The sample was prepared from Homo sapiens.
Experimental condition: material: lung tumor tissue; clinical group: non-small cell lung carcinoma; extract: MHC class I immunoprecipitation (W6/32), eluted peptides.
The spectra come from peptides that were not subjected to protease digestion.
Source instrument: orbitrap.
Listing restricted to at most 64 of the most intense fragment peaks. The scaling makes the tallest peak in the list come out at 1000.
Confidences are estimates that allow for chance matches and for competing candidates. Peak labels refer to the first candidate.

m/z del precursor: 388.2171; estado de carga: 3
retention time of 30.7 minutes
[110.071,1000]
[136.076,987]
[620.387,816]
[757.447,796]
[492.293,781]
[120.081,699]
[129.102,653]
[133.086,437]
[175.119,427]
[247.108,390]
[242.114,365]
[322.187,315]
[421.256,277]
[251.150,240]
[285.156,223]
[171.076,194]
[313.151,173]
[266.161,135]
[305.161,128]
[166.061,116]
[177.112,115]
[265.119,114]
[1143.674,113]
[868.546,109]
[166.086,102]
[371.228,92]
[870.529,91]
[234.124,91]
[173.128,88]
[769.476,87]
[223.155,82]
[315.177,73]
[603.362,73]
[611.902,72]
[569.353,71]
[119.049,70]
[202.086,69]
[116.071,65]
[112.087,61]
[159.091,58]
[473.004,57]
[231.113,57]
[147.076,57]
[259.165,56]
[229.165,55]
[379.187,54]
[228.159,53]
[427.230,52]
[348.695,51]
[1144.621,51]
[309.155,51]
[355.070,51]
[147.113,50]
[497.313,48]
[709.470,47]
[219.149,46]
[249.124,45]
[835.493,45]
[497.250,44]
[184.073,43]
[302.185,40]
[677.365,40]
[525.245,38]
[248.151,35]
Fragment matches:
y1: 175.12
y2: 322.19
y3: 421.26
y4: 492.29
y5: 620.39
y6: 757.45
y7: 870.53
y2-NH3: 305.16
y5-NH3: 603.36
y5-NH3^2+: 302.19
b4-H2O: 525.25
a2: 265.12
internal LH-CO: 223.16
internal LH: 251.15
internal HK: 266.16
immonium H: 110.07
immonium R-NH3: 112.09
immonium F: 120.08
immonium Y: 136.08
First choice: EYLHKAVFR
ID confidence: 99%
Also possible: nothing close
Precursor mass error: -0.0 ppm | Intensity explained: 59% | Backbone bonds with an ion: 7 of 8 | Protein: Gamma-tubulin complex component 6 (TUBGCP6, Q96RT7) | Location: 1715-1723 | Order not fixed by the main ion series: E1-Y2